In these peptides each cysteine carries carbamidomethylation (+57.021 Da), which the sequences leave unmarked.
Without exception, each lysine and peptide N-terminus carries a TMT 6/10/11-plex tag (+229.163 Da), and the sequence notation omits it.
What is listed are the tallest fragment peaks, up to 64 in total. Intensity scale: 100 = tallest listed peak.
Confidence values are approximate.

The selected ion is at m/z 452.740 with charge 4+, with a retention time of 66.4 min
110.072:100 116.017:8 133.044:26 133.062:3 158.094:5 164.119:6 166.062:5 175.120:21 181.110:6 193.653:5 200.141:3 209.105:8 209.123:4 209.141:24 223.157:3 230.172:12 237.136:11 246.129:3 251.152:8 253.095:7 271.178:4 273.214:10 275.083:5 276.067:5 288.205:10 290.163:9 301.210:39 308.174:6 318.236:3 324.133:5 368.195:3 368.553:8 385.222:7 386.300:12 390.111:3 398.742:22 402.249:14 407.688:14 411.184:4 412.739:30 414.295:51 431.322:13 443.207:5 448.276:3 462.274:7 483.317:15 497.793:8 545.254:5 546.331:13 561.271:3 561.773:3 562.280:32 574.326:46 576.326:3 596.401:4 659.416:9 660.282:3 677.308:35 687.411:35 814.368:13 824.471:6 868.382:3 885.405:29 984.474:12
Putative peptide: AICLHVAHDCNLR, 99%
Modified residues: only the fixed ones
Formula: C73[13C]4H127N24[15N]O21S2
Monoisotopic mass: 1806.9184 Da
Backbone bonds with an ion: 12 of 12
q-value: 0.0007
Protein's organism: Desulfitobacterium hafniense
Precursor neutral mass: 1806.931 Da
Residues the ladder does not order: none
Peak identities:
110.072 100 H immonium
116.017 8 unassigned
133.044 26 C(cam) immonium
133.062 3 unassigned
158.094 5 y1-NH3
164.119 6 unassigned
166.062 5 unassigned
175.120 21 y1
181.110 6 int. AH-CO
193.653 5 unassigned
200.141 3 unassigned
209.105 8 int. AH
209.123 4 unassigned
209.141 24 int. HV-CO
223.157 3 int. LH-CO
230.172 12 whole tag
237.136 11 int. HV
246.129 3 unassigned
251.152 8 int. LH
253.095 7 int. HD
271.178 4 y2-NH3
273.214 10 a1
275.083 5 int. CN
276.067 5 int. DC
288.205 10 y2
290.163 9 unassigned
301.210 39 b1
308.174 6 int. HVA
318.236 3 unassigned
324.133 5 int. AHD
368.195 3 unassigned
368.553 8 unassigned
385.222 7 y3-NH3
386.300 12 a2
390.111 3 int. DCN
398.742 22 unassigned
402.249 14 y3
407.688 14 y6^2+
411.184 4 int. CLH
412.739 30 b5^2+
414.295 51 b2
431.322 13 unassigned
443.207 5 y7^2+
448.276 3 unassigned
462.274 7 b6^2+
483.317 15 unassigned
497.793 8 b7^2+
545.254 5 y4-NH3
546.331 13 a3
561.271 3 y9^2+
561.773 3 y9^2+ 13C
562.280 32 y4
574.326 46 b3
576.326 3 unassigned
596.401 4 unassigned
659.416 9 a4
660.282 3 y5-NH3
677.308 35 y5
687.411 35 b4
814.368 13 y6
824.471 6 b5
868.382 3 y7-NH3
885.405 29 y7
984.474 12 y8

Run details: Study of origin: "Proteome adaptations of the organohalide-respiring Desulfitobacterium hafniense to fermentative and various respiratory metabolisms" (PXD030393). The sample is from Desulfitobacterium hafniense DCB-2. The sample: strain: DCB-2; material: cells; extract: OFF-Gel peptide fraction; fraction: 10. Digestion protease: trypsin. Acquisition details: instrument Orbitrap Fusion Lumos, fragmentation HCD.